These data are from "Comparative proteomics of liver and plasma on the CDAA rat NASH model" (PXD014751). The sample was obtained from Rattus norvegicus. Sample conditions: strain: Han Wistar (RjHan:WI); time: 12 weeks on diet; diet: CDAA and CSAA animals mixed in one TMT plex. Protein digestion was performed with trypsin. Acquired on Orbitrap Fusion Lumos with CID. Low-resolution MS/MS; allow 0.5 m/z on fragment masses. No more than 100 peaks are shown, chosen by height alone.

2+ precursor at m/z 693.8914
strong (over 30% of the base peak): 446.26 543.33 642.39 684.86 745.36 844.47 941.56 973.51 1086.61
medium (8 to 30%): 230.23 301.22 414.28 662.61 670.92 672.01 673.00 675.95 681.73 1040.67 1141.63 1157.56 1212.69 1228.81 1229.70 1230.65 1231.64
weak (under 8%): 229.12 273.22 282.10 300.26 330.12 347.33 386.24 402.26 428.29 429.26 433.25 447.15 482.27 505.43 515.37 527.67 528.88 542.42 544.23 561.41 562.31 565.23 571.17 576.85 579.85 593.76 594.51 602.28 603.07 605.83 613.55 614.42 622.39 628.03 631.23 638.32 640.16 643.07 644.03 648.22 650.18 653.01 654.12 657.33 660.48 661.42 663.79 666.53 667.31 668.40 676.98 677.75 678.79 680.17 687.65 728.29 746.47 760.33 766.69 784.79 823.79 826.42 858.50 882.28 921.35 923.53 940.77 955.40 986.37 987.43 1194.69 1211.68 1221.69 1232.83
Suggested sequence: (+229.16)-ALEVPSDVTAR
Assignment confidence: almost certain
Chemical formula: C57[13C]4H104N15[15N]O20
Monoisotopic mass: 1385.7717 Da
Backbone bonds with an ion: 9 of 10
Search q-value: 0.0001
Protein: Growth factor receptor-bound protein 14 (Grb14, O88900)
Neutral mass: 1385.768 Da
Order not fixed by the main ion series: P5-S6
Annotated peaks:
- b7, 941.56
- y4, 446.26
- b4, 642.39
- b3, 543.33
- y7, 745.36
- y8, 844.47
- precursor-H2O^2+, 684.86
- y9, 973.51
- y10, 1086.61
- b1, 301.22
- b2, 414.28
- b8, 1040.67
- b10, 1212.69
- b9, 1141.63
- a4, 614.42
- a2, 386.24
- y4-H2O, 428.29
- a1, 273.22
- y7 isotope, 746.47
- a3, 515.37
- b7-H2O, 923.53
- y3, 347.33
- b10-H2O, 1194.69
- y5, 561.41
- y4 isotope, 447.15
- y2-NH3, 229.12